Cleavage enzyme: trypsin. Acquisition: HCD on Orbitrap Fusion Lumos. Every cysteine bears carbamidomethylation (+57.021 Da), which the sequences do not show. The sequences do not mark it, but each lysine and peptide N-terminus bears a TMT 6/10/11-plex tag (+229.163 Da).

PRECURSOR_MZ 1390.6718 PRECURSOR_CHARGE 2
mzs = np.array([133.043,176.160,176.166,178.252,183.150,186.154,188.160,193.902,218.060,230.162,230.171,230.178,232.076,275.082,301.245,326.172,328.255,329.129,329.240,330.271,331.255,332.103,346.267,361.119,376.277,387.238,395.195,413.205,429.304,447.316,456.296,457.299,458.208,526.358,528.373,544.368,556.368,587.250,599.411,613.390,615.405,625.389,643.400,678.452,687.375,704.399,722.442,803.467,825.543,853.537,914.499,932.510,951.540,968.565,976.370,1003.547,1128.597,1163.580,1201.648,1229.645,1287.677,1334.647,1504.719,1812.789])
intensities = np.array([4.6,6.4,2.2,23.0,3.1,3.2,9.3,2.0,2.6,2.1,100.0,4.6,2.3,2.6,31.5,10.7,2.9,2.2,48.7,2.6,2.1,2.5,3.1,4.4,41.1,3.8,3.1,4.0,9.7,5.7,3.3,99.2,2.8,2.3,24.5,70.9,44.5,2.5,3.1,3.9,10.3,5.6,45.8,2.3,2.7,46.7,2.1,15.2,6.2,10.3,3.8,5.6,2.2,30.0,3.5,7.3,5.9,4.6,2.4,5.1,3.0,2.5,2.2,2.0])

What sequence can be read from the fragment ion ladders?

The precursor sits at m/z 1390.6718 with charge 2+, so the neutral mass is 2779.329 Da.

y series, read from the C-terminus, beginning at water plus a proton (19.018):
y1 376.277: +357.259 = K(+229.16)
y2 447.316: +71.039 = A
y3 544.368: +97.052 = P
y4 704.399: +160.031 = C(+57.02)
y5 803.467: +99.068 = V
y6 932.510: +129.043 = E
y7 1003.547: +71.037 = A
y8 1163.580: +160.033 = C(+57.02)
y10 1334.647: +171.067 = maybe G + N; order not shown
y 1812.789: +478.142 = a gap (residues unknown)
Gap between the last y ion and the whole peptide (MH+): 967.55 = a gap (residues unknown)

Starting from a proton (1.007), the b series reads from the N-terminus:
b1 329.240: +328.233 = V with the terminal +229.16
b2 457.299: +128.059 = Q
b3 556.368: +99.069 = V
b4 643.400: +87.032 = S
b6 853.537: +210.137 = maybe L/I + P; order not shown
b7 968.565: +115.028 = D
b8 1128.597: +160.032 = C(+57.02)
b9 1229.645: +101.048 = T

Joining the ladders at b 1229.645 and y 1334.647: 217.05 = maybe C(+57.02) + G; order not shown

From these steps alone: VQVS[210.137]DCT[217.05][171.067]CAEVCPAK.

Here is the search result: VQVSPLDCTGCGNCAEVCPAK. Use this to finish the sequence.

210.137: PL, 210.137 by calculation
217.05: GC(cam), 217.052 by calculation
171.067: GN, 171.064 by calculation
Its calculated mass is 2779.317 Da, and the precursor gives 2779.329.

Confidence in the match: 99%
Interpreted peaks:
376.277  y1
447.316  y2
544.368  y3
704.399  y4
803.467  y5
932.510  y6
1003.547  y7
1163.580  y8
1334.647  y10
1812.789  y14
329.240  b1
457.299  b2
556.368  b3
643.400  b4
853.537  b6
968.565  b7
1128.597  b8
1229.645  b9
526.358  y3-H2O
687.375  y4-NH3
914.499  y6-H2O
625.389  b4-H2O
722.442  b5-H2O
951.540  b7-NH3
301.245  a1
429.304  a2
528.373  a3
615.405  a4
825.543  a6
1201.648  a9
218.060  internal-GC
232.076  internal-CA
275.082  internal-NC
326.172  internal-PLD
329.129  internal-CPA
332.103  internal-CGN
361.119  internal-CAE
413.205  internal-SPLD
587.250  internal-PLDCT
133.043  imm C(cam)
230.171  tag ion